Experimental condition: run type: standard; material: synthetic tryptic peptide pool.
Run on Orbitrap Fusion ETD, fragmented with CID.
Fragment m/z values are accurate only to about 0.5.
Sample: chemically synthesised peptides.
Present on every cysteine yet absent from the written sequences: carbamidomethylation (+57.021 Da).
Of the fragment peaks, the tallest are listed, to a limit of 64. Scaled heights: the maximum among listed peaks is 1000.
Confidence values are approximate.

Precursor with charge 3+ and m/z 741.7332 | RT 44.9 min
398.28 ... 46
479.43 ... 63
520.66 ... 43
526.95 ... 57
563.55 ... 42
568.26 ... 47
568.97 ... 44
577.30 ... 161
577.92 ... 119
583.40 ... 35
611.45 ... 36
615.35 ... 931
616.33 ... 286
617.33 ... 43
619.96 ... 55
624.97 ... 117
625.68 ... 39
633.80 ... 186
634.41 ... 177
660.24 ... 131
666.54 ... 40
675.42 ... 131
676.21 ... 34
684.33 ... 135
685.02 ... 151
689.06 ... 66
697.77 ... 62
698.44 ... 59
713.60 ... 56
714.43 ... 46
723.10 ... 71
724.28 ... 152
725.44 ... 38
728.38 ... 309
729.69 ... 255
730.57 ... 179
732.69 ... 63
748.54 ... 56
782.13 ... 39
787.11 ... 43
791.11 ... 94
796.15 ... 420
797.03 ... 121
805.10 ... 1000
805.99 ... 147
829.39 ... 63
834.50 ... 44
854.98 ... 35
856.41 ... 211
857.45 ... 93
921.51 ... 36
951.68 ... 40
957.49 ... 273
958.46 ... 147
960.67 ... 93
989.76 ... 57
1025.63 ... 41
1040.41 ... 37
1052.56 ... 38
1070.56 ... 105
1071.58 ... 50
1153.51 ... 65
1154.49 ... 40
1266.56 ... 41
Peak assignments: 615.35 -> y5 | 728.38 -> y6 +L | 856.41 -> y7 +Q | 957.49 -> y8 +T | 1070.56 -> y9 +L | 697.77 -> y12++ +PNI | 829.39 -> b7 | 1040.41 -> b9 +PN | 520.66 -> b9++ | 1153.51 -> b10 +I | 577.30 -> b10++ | 1266.56 -> b11 +L | 633.80 -> b11++ | 684.33 -> b12++ +T | 805.10 -> b14++ +QL | 960.67 -> b17++ +PTI | 1052.56 -> y9-H2O | 624.97 -> b11-H2O++ | 675.42 -> b12-H2O++ | 796.15 -> b14-H2O++ | 616.33 -> y5 M+1 | 857.45 -> y7 M+1 | 958.46 -> y8 M+1 | 1071.58 -> y9 M+1 | 1154.49 -> b10 M+1
Ranking:
* VQHSFETPNILTQLPTIER | secure, 99%
Mods: none; Molecular formula: C99H159N27O31; Backbone bonds with an ion: 8 of 18; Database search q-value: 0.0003